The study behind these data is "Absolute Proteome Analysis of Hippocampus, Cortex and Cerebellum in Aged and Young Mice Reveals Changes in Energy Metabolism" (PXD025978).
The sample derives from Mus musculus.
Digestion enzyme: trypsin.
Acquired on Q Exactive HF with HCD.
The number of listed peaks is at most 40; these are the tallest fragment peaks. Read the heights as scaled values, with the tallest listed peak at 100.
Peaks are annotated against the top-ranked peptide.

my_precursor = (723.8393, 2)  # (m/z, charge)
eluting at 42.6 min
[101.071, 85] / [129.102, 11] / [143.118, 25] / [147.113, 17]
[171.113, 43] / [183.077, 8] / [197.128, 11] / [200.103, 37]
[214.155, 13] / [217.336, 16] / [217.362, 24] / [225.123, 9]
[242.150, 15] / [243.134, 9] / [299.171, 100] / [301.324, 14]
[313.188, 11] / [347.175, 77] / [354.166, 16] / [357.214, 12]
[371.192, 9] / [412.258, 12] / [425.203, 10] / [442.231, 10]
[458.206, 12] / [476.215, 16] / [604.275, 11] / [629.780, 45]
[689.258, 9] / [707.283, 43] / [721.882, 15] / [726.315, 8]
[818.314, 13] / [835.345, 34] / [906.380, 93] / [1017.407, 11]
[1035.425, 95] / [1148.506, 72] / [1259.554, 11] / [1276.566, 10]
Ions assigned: 101.07 -> immonium Q, 129.10 -> y1-H2O, 143.12 -> a2, 147.11 -> y1, 171.11 -> b2, 200.10 -> internal AQ, 214.16 -> internal QL-CO, 225.12 -> internal LE-H2O, 242.15 -> internal QL, 243.13 -> internal LE, 299.17 -> b3, 313.19 -> internal AQL, 347.18 -> y3, 371.19 -> internal QLE, 412.26 -> b4, 442.23 -> internal AQLE, 458.21 -> y4-H2O, 476.22 -> y4, 604.28 -> y5, 629.78 -> y11-H2O^2, 707.28 -> y6, 818.31 -> y7-NH3, 835.35 -> y7, 906.38 -> y8, 1017.41 -> y9-H2O, 1035.43 -> y9, 1148.51 -> y10, 1276.57 -> y11
Rank 1: VAQLEAQCQEPCK [99%]
PTMs: none | Formula: C59H99N17O21S2 | Cleavages seen: 10 of 12 | From protein: Fibrinogen gamma chain (Fgg, Q8VCM7) | Species: Mus musculus | Precursor neutral mass: 1445.664 Da